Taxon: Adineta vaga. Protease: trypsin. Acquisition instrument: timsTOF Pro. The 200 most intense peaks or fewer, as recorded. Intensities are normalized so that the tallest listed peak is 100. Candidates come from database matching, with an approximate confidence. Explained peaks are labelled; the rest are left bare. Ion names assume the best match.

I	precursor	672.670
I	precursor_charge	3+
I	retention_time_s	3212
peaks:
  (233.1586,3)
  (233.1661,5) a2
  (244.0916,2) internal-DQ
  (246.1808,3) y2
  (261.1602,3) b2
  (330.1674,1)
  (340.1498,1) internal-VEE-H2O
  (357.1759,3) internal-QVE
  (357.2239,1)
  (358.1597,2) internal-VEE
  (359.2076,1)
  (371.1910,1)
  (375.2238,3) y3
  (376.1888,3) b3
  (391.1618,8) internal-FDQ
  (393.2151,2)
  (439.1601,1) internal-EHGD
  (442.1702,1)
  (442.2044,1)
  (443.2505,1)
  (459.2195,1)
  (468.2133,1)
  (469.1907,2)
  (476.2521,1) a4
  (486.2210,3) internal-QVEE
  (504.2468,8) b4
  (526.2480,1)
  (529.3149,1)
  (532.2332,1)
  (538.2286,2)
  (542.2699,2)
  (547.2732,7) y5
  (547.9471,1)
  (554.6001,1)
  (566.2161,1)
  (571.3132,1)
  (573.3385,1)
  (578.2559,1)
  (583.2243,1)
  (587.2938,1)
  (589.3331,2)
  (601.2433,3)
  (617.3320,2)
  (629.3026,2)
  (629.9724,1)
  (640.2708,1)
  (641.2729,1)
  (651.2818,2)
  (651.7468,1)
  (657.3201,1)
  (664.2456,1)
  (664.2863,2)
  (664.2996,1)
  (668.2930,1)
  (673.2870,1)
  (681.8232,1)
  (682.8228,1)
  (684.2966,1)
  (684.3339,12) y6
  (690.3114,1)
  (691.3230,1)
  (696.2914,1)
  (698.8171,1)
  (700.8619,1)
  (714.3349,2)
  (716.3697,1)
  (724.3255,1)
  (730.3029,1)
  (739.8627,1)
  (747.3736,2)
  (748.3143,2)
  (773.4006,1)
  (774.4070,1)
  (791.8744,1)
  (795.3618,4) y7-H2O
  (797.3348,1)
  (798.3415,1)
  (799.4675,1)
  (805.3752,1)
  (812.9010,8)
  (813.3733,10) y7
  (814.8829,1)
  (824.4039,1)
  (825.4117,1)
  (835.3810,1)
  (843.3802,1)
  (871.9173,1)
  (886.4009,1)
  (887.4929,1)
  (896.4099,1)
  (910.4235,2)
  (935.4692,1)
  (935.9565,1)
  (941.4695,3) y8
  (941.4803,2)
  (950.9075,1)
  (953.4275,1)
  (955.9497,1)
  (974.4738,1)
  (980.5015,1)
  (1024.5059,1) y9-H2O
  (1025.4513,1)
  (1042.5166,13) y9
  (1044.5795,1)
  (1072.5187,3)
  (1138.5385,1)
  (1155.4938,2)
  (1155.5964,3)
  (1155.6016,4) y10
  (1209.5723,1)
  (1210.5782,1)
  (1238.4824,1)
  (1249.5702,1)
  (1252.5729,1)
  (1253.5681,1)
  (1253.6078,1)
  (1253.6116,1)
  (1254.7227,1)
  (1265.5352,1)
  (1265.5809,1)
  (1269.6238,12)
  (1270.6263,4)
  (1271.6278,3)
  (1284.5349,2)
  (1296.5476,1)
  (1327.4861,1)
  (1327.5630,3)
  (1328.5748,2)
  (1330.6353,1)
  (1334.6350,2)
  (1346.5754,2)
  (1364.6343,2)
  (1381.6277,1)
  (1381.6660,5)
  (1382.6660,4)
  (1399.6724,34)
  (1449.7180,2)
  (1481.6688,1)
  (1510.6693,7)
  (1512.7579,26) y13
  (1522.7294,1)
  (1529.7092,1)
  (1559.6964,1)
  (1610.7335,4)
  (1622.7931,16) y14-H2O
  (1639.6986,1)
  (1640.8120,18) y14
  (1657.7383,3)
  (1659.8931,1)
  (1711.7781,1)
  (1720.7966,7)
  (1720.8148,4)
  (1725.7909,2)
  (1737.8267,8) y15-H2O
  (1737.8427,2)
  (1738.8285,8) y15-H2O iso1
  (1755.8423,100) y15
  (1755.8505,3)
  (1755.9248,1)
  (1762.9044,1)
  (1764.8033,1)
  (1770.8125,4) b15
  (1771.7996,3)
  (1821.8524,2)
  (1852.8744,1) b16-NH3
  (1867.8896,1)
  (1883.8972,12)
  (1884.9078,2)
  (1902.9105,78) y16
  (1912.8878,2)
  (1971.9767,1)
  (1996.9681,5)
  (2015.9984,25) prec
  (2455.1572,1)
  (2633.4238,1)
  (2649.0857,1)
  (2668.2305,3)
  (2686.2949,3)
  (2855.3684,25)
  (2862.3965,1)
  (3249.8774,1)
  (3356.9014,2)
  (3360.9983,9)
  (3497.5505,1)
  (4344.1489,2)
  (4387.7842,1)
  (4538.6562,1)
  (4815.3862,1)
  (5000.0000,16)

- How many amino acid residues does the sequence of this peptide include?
  Its length is 17 residues.

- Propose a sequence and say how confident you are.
  1) IFDQVEEITKEHGDEVK: very strong